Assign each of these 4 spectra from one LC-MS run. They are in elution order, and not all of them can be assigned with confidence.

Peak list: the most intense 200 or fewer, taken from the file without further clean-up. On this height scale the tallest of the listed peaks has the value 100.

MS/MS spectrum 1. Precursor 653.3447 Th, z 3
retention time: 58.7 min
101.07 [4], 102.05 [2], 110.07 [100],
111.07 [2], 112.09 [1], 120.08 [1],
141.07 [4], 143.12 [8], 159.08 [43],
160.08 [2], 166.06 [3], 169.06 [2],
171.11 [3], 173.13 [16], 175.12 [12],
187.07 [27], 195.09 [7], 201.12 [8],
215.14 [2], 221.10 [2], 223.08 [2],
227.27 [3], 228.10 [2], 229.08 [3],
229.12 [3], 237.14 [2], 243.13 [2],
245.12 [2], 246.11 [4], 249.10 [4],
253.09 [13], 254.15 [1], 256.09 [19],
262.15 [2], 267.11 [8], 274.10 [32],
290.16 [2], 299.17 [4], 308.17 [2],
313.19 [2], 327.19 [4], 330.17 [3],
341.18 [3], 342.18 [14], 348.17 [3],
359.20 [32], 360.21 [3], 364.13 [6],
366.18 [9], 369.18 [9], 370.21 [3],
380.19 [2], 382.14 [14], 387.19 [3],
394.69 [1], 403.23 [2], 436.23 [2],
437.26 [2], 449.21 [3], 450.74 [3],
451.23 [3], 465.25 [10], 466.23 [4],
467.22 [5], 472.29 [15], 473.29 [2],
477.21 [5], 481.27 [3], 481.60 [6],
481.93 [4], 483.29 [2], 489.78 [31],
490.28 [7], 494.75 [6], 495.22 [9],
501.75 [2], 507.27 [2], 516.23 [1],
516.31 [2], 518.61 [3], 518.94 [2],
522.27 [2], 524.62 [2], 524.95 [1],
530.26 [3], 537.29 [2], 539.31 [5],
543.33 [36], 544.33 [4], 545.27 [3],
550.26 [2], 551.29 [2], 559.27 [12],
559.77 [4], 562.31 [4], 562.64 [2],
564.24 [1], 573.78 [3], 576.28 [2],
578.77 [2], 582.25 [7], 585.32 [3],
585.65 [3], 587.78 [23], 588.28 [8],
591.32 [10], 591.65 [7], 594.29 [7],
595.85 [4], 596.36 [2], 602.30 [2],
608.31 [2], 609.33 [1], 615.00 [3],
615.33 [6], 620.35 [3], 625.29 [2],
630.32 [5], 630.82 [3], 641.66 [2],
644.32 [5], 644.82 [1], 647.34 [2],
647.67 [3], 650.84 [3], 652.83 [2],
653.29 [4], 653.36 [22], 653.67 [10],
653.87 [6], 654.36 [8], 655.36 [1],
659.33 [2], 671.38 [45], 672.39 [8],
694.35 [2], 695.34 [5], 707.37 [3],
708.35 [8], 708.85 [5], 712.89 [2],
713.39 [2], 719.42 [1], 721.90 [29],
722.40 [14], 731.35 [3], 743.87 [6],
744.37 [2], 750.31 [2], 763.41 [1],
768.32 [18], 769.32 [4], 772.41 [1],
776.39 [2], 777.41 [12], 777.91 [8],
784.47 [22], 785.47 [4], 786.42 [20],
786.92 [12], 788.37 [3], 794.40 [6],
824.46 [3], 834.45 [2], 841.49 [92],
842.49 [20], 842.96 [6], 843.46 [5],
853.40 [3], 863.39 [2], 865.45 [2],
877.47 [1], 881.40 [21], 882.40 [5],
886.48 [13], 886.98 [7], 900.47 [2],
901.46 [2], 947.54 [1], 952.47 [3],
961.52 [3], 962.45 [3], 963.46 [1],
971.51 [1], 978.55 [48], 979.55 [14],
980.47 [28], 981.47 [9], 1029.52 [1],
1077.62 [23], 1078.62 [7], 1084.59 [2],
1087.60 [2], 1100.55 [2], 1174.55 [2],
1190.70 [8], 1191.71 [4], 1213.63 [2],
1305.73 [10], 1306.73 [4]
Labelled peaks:
101.07	immonium Q
102.05	immonium E
110.07	immonium H
111.07	immonium H iso1
112.09	immonium R-NH3
143.12	internal GL-CO
159.08	a2
160.08	a2 iso1
169.06	b2-H2O
171.11	internal GL
173.13	internal SI-CO
175.12	y1
187.07	b2
195.09	internal HG
201.12	internal SI
215.14	internal IE-CO
229.12	internal DI
237.14	internal VH
243.13	internal IE
245.12	y2-NH3
246.11	a3
249.10	internal EH-H2O
253.09	internal HD
256.09	b3-H2O
262.15	y2
267.11	internal EH
274.10	b3
299.17	internal GLQ
308.17	internal HGL
313.19	internal LQA
327.19	y6-H2O++
330.17	internal SIE
342.18	y3-NH3
359.20	y3
360.21	y3 iso1
364.13	internal EHD-H2O
366.18	internal HDI
369.18	b4-H2O
370.21	internal GLQA
380.19	internal IEH
382.14	internal EHD
387.19	b4
436.23	internal HGLQ
465.25	internal HDIV
467.22	internal SIEH
472.29	y4
473.29	y4 iso1
481.27	y9-NH3++
489.78	y9++
490.28	y9++ iso1
495.22	internal IEHD
516.23	b5
539.31	y10++
543.33	y5
544.33	y5 iso1
550.26	b10-H2O++
559.27	b10++
559.77	b10++ iso1
562.31	y15+++
562.64	y15+++ iso1
578.77	b11-H2O++
587.78	b11++
588.28	b11++ iso1
591.32	y16+++
591.65	y16+++ iso1
595.85	y11++
596.36	y11++ iso1
615.00	y17+++
644.32	b12++
644.82	b12++ iso1
647.34	precursor-H2O+++
647.67	precursor-NH3+++
671.38	y6
672.39	y6 iso1
708.35	b13++
708.85	b13++ iso1
712.89	y13-H2O++
713.39	y13-H2O++ iso1
721.90	y13++
722.40	y13++ iso1
743.87	b14++
744.37	b14++ iso1
750.31	b7-H2O
768.32	b7
769.32	b7 iso1
777.41	y14-H2O++
777.91	y14-H2O++ iso1
784.47	y7
785.47	y7 iso1
786.42	y14++
786.92	y14++ iso1
824.46	y8-NH3
834.45	y15-NH3++
841.49	y8
842.49	y8 iso1
842.96	y15++
843.46	y15++ iso1
853.40	a8
863.39	b8-H2O
877.47	y16-H2O++
881.40	b8
882.40	b8 iso1
886.48	y16++
886.98	y16++ iso1
952.47	a9
961.52	y9-NH3
978.55	y9
979.55	y9 iso1
980.47	b9
981.47	b9 iso1
1077.62	y10
1078.62	y10 iso1
1174.55	b11
1190.70	y11
1191.71	y11 iso1
1305.73	y12
1306.73	y12 iso1
Putative IDs:
  DASIEHDIVHGLQALPSR - 99%
Modified residues: none
Matched intensity: 83%
Bonds covered: 17 of 17
Precursor neutral mass: 1957.012 Da
Peptide ends: one end was not made by the enzyme

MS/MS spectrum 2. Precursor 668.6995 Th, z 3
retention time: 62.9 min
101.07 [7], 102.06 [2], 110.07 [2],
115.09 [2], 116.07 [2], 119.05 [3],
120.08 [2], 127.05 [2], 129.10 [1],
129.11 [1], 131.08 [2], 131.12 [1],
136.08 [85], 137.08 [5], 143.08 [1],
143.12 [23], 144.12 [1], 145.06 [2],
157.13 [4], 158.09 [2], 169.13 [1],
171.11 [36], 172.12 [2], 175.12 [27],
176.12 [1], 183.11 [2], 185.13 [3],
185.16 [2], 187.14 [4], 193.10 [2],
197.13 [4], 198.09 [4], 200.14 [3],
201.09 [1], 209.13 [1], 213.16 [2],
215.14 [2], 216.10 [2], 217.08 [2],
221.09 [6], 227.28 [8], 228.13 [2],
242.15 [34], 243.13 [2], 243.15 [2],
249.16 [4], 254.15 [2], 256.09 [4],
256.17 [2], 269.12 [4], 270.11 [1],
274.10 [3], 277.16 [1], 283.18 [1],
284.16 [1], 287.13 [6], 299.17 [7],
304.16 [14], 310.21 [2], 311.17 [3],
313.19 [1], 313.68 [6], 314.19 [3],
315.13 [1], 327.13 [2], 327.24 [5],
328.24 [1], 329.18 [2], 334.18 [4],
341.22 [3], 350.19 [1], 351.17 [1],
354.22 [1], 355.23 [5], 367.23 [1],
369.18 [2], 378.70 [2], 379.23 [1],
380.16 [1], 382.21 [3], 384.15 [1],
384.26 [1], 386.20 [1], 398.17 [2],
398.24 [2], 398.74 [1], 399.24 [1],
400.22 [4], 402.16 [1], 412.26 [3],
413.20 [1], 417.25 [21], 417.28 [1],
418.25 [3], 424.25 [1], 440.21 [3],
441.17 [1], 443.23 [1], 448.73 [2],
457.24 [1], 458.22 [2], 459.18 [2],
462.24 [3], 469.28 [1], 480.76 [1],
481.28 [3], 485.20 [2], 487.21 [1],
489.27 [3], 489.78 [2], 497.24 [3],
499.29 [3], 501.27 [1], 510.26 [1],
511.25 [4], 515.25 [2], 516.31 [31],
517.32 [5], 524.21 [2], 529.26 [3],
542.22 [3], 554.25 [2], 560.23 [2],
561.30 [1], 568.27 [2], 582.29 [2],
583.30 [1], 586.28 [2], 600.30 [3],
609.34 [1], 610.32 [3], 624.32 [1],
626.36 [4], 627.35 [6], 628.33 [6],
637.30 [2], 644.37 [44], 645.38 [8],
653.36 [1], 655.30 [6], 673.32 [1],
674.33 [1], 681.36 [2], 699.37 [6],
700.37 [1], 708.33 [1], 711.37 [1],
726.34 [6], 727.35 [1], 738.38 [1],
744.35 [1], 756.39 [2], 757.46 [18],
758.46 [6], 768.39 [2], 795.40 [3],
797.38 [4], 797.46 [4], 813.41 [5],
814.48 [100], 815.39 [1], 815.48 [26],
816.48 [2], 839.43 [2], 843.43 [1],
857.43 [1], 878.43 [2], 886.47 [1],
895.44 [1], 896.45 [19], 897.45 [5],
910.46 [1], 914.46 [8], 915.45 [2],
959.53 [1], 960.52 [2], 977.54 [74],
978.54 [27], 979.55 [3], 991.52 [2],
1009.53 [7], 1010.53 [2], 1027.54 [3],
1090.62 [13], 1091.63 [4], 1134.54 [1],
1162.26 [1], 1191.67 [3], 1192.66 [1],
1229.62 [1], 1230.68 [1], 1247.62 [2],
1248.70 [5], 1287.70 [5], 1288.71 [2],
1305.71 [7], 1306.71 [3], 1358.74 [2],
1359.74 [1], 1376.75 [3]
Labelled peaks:
101.07	immonium Q
102.06	immonium E
115.09	internal AA-CO
127.05	internal GS-H2O
129.11	immonium R
136.08	immonium Y
137.08	immonium Y iso1
143.08	internal AA
143.12	a2
144.12	a2 iso1
145.06	internal GS
157.13	internal AL-CO
158.09	y1-NH3
171.11	b2
172.12	b2 iso1
175.12	y1
176.12	y1 iso1
185.13	internal AL
185.16	internal VL-CO
187.14	internal TL-CO
193.10	internal YG-CO
197.13	internal TL-H2O
198.09	internal GGT-H2O
200.14	internal QV-CO
201.09	internal EA
209.13	y3++
213.16	internal VL
215.14	internal TL
216.10	internal GGT
217.08	internal SE
221.09	internal YG
228.13	internal QV
242.15	b3
243.13	internal LE
243.15	b3 iso1
249.16	internal LY-CO
256.09	internal GSE-H2O
256.17	internal AAL
274.10	internal GSE
277.16	internal LY
287.13	y2-NH3
299.17	internal GLQ
304.16	y2
313.19	internal AALG
313.68	y5-H2O++
314.19	y5-H2O++ iso1
315.13	internal EAGG
327.24	a4
328.24	a4 iso1
329.18	internal ALGS
334.18	internal LYG
341.22	internal LQV
355.23	b4
379.23	y6++
384.26	a5
398.24	internal GLQV
399.24	y3-H2O
400.22	y3-NH3
412.26	b5
417.25	y3
418.25	y3 iso1
462.24	internal YGLQ
480.76	y8-NH3++
481.28	b6-H2O
489.27	y8++
489.78	y8++ iso1
499.29	b6
516.31	y4
517.32	y4 iso1
610.32	b7-H2O
626.36	y5-H2O
628.33	b7
644.37	y5
645.38	y5 iso1
681.36	b8-H2O
699.37	b8
700.37	b8 iso1
738.38	b9-H2O
756.39	b9
757.46	y6
758.46	y6 iso1
795.40	b10-H2O
797.46	y7-NH3
813.41	b10
814.48	y7
815.48	y7 iso1
816.48	y7 iso2
886.47	a11
896.45	b11-H2O
897.45	b11-H2O iso1
914.46	b11
959.53	y8-H2O
960.52	y8-NH3
977.54	y8
978.54	y8 iso1
979.55	y8 iso2
1009.53	b12-H2O
1010.53	b12-H2O iso1
1027.54	b12
1090.62	y9
1091.63	y9 iso1
1191.67	y10
1229.62	b14-H2O
1230.68	y11-H2O
1247.62	b14
1248.70	y11
1287.70	y12-H2O
1288.71	y12-H2O iso1
1305.71	y12
1306.71	y12 iso1
1358.74	y13-H2O
1359.74	y13-H2O iso1
1376.75	y13
Putative IDs:
  VAALGSEAGGTLYGLQVLER - 99%
Modified residues: none
Matched intensity: 84%
Bonds covered: 18 of 19
Precursor neutral mass: 2003.077 Da
Peptide ends: one end was not made by the enzyme

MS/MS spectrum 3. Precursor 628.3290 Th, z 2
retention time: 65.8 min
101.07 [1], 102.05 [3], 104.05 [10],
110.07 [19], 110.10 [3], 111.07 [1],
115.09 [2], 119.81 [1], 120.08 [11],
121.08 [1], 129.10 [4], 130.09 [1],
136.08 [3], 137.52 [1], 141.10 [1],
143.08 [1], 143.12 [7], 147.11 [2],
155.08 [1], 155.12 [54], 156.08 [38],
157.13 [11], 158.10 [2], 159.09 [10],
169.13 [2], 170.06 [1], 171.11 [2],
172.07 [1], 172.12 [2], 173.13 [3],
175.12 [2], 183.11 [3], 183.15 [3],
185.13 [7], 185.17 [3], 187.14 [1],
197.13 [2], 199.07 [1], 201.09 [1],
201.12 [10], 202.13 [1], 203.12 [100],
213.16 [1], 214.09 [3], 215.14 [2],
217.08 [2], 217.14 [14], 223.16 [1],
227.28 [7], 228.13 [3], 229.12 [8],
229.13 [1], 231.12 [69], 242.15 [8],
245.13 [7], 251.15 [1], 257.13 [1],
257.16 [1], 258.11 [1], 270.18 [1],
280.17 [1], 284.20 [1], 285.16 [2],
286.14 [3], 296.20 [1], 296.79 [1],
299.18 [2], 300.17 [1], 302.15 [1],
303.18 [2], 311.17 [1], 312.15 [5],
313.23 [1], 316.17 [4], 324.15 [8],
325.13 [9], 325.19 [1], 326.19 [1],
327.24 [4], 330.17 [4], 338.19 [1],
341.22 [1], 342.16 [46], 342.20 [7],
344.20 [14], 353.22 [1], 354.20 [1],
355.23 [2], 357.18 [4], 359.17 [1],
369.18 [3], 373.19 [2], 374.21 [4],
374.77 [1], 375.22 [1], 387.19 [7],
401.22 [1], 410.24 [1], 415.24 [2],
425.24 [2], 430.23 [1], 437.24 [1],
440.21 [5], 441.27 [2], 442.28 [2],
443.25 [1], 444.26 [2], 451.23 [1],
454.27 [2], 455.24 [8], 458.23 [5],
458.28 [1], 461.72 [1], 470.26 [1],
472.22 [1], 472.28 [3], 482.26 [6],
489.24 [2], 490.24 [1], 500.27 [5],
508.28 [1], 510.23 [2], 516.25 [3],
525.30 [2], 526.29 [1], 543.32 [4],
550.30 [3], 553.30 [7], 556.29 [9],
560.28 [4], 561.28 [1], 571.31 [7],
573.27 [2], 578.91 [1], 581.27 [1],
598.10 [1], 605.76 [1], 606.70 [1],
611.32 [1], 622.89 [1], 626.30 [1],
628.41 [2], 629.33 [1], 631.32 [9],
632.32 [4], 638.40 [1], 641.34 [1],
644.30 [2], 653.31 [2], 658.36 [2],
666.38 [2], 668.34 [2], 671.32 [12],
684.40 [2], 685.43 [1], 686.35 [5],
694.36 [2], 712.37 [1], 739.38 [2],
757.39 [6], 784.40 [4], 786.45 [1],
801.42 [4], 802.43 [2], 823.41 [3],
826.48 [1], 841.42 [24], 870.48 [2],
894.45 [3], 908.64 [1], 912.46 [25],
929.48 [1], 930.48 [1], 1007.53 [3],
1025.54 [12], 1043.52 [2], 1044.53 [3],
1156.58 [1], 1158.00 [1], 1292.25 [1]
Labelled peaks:
104.05	immonium M
110.07	immonium H
111.07	immonium H iso1
143.12	internal GI-CO
156.08	y1
157.13	internal LA-CO
159.09	immonium W
171.11	internal GI
185.13	internal LA
187.14	internal TL-CO
197.13	internal TL-H2O
199.07	internal DT-H2O
201.12	internal ID-CO
202.13	internal ID-CO iso1
203.12	a2
215.14	internal TL
217.08	internal DT
217.14	internal ML-CO
229.12	internal ID
231.12	b2
242.15	internal LAG
245.13	internal ML
286.14	internal GID
300.17	internal LW
312.15	internal IDT-H2O
316.17	internal MLA
324.15	y2-H2O
326.19	b3-H2O
330.17	internal IDT
342.16	y2
344.20	b3
355.23	internal LAGI
357.18	internal AGID
373.19	internal MLAG
387.19	internal GIDT
401.22	internal TLW
415.24	b4
443.25	internal IDTL
455.24	y3
516.25	internal DTLW
556.29	y4
653.31	y5-H2O
671.32	y5
784.40	y6
801.42	b8
802.43	b8 iso1
823.41	y7-H2O
841.42	y7
894.45	y8-H2O
912.46	y8
1007.53	y9-H2O
1025.54	y9
1156.58	y10
Putative IDs:
  VMLAGIDTLWH - 99%
Modified residues: none
Matched intensity: 63%
Bonds covered: 10 of 10
Precursor neutral mass: 1254.643 Da
Peptide ends: one end was not made by the enzyme

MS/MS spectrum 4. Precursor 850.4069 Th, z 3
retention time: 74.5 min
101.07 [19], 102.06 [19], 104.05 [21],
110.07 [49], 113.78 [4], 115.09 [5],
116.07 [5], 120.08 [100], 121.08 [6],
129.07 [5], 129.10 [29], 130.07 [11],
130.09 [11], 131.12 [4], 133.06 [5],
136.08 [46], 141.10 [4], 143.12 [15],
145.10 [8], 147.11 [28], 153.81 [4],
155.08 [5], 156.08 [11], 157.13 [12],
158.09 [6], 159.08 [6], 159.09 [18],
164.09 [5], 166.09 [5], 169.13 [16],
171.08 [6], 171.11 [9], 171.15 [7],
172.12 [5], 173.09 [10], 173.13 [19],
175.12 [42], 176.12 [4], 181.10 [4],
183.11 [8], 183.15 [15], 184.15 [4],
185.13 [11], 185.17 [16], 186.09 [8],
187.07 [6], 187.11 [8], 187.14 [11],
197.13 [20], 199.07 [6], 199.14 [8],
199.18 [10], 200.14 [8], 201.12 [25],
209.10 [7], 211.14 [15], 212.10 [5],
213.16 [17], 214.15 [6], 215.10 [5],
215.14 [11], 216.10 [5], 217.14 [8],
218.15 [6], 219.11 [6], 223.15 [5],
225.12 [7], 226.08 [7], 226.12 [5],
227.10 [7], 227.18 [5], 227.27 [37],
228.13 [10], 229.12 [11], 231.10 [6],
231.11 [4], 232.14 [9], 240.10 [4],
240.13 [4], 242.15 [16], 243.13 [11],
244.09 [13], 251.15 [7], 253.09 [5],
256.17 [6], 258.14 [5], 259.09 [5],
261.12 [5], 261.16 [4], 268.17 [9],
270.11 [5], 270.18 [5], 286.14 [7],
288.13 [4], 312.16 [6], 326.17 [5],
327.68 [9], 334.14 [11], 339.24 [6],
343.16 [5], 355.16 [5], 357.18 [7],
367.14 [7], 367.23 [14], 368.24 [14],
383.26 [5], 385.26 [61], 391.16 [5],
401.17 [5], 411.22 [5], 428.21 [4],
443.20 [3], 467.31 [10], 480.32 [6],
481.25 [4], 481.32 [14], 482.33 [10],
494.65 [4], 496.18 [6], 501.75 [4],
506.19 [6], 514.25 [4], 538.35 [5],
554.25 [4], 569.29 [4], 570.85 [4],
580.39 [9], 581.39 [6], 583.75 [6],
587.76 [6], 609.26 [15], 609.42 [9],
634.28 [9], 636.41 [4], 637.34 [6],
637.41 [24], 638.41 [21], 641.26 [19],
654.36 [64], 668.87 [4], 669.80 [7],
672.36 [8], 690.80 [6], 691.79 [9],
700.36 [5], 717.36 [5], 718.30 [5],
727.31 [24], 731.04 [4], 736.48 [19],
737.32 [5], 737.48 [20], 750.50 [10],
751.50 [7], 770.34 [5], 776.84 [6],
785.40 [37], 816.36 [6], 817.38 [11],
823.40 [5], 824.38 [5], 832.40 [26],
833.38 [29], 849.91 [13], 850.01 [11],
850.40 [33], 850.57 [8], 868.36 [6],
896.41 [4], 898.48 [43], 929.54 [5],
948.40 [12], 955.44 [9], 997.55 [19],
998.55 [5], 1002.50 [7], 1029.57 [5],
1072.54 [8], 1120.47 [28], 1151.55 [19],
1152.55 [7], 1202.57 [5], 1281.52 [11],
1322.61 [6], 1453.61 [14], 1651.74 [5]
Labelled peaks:
102.06	immonium E
104.05	immonium M
110.07	immonium H
120.08	immonium F
121.08	immonium F iso1
145.10	a2
155.08	b2-H2O
158.09	y1-NH3
173.09	b2
175.12	y1
176.12	y1 iso1
242.15	a3
270.11	internal PGD
286.14	internal ADV
326.17	internal DPL
327.68	y6++
334.14	internal DFA
385.26	y3
391.16	internal GDFA
634.28	b12++
654.36	y6
669.80	b13++
718.30	b14-H2O++
727.31	b14++
776.84	b15++
785.40	y7
817.38	b8
898.48	y8
997.55	y9
998.55	y9 iso1
1120.47	b11
1453.61	b14
1651.74	b16
Putative IDs:
  ATPHIN[Ammonia-loss]AEMGDFADVVLMPGDPLR - 35%
Precursor neutral mass: 2548.199 Da

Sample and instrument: Protease for the digest: trypsin. Fragmented by HCD.